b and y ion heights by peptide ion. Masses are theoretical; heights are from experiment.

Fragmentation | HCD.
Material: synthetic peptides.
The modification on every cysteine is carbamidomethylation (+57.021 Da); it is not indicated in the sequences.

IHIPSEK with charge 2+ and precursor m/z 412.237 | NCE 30
'147.113' '21' <y1>
'251.150' '100' <b2>
'276.155' '7' <y2>
'355.695' '74' <y6^2>
'363.187' '12' <y3>
'364.234' '30' <b3>
'460.240' '89' <y4>
'573.324' '50' <y5>
'677.362' '2' <b6>
'710.383' '6' <y6>

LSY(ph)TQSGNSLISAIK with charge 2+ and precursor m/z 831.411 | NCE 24
'147.113' '22' <y1>
'201.123' '6' <b2>
'260.197' '17' <y2>
'331.234' '17' <y3>
'418.266' '78' <y4>
'444.153' '40' <b3>
'531.350' '23' <y5>
'545.201' '35' <b4>
'559.314' '5' <y11^2>
'609.838' '2' <y12^2>
'644.434' '10' <y6>
'673.259' '33' <b5>
'731.353' '19' <y13^2>
'731.466' '16' <y7>
'760.291' '16' <b6>
'774.869' '27' <y14^2>
'817.313' '1' <b7>
'845.509' '15' <y8>
'902.531' '59' <y9>
'931.356' '8' <b8>
'989.563' '100' <y10>
'1018.388' '6' <b9>
'1117.621' '42' <y11>
'1131.472' '10' <b10>
'1218.669' '53' <y12>
'1244.556' '21' <b11>
'1331.588' '4' <b12>
'1402.625' '6' <b13>
'1461.698' '8' <y13>
'1515.709' '10' <b14>

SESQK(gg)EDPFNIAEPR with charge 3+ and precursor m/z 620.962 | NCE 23
'175.119' '9' <y1>
'217.082' '28' <b2>
'272.172' '20' <y2>
'293.171' '3' <y5^2>
'304.114' '4' <b3>
'350.193' '4' <y6^2>
'401.214' '12' <y3>
'432.173' '4' <b4>
'459.694' '5' <b7^2>
'472.251' '100' <y4>
'508.220' '5' <b8^2>
'529.767' '6' <y9^2>
'581.754' '10' <b9^2>
'585.336' '26' <y5>
'638.776' '20' <b10^2>
'674.310' '7' <b5>
'695.318' '15' <b11^2>
'699.378' '41' <y6>
'715.357' '15' <y11^2>
'730.836' '2' <b12^2>
'779.386' '4' <y12^2>
'795.358' '2' <b13^2>
'803.353' '5' <b6>
'822.902' '38' <y13^2>
'846.447' '4' <y7>
'918.380' '16' <b7>
'943.500' '6' <y8>
'1015.433' '1' <b8>
'1058.526' '2' <y9>
'1162.501' '5' <b9>
'1187.569' '4' <y10>
'1276.544' '3' <b10>

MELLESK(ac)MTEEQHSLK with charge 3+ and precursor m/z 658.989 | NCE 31
'147.113' '30' <y1>
'260.197' '7' <y2>
'261.090' '100' <b2>
'347.229' '17' <y3>
'374.174' '30' <b3>
'484.288' '19' <y4>
'487.258' '9' <b4>
'612.346' '6' <y5>
'636.816' '7' <y10^2>
'680.332' '38' <y11^2>
'741.389' '26' <y6>
'744.854' '44' <y12^2>
'801.396' '54' <y13^2>
'857.938' '55' <y14^2>
'870.432' '23' <y7>
'922.459' '8' <y15^2>
'971.479' '74' <y8>
'1102.520' '53' <y9>
'1272.625' '17' <y10>
'1359.657' '20' <y11>
'1488.700' '7' <y12>

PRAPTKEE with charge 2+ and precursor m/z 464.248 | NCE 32
'148.060' '26' <y1>
'254.161' '34' <b2>
'325.198' '19' <b3>
'326.200' '30' <b6^2>
'390.722' '100' <b7^2>
'405.198' '10' <y3>
'523.299' '81' <b5>
'651.394' '96' <b6>
'674.336' '7' <y6>
'780.436' '12' <b7>
'830.437' '7' <y7>